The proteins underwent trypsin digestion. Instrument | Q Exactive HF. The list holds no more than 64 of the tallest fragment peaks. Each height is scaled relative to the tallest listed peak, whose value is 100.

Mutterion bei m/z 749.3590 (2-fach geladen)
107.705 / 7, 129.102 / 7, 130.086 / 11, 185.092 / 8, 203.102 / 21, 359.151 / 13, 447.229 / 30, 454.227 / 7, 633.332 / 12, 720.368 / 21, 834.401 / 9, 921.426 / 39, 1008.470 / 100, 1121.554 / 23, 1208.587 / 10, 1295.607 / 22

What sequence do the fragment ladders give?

From precursor m/z 749.3590 and charge 2+, the neutral mass comes to 1496.703 Da.

y ladder as read from the C-terminus, with water plus a proton (19.018) as the base:
y 447.229: +428.211 = a gap (residues unknown)
y 633.332: +186.103 = a mass that would fit S + V
y 720.368: +87.036 = S
y 834.401: +114.033 = N
y 921.426: +87.025 = S
y 1008.470: +87.044 = S
y 1121.554: +113.084 = L/I
y 1208.587: +87.033 = S
y 1295.607: +87.020 = S
Last y ion to whole peptide (MH+): 202.10 = tentatively T + T

Combined: (202.10 Da)SSLSSNS(186.103 Da)(428.211 Da). These steps give only the mass of each gap. Each L may be isoleucine.

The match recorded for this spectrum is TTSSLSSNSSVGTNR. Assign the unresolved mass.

TT accounts for the 202.10 gap (calc. 202.095).
SV accounts for the 186.103 gap (calc. 186.100).
GTNR accounts for the 428.211 gap (calc. 428.213).
Calculated mass 1496.707 Da; observed 1496.703 Da.

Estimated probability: 0.99
Annotation: 185.092 (b2-H2O); 203.102 (b2); 359.151 (b4-H2O); 447.229 (y4); 633.332 (y6); 720.368 (y7); 834.401 (y8); 921.426 (y9); 1008.470 (y10); 1121.554 (y11); 1208.587 (y12); 1295.607 (y13)